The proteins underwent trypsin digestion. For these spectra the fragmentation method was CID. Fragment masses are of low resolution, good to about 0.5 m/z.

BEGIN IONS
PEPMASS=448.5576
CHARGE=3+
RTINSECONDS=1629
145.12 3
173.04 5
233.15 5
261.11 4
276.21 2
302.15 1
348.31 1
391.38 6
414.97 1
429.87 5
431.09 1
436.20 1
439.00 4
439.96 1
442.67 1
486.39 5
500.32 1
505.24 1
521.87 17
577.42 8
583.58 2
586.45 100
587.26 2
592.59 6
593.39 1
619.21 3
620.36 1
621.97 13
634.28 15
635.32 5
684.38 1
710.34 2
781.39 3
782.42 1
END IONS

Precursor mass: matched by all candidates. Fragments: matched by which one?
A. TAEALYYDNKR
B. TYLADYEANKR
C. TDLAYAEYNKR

Answer: A, TAEALYYDNKR. Matching the b and y ions to the spectrum gives 8 for A, 1 for B and 2 for C.

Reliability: 0.99
Fragment assignments: 145.12 [a2] | 173.04 [b2] | 391.38 [y9^3+] | 429.87 [y6^2+] | 521.87 [y8^2+] | 586.45 [y9^2+] | 621.97 [y10^2+]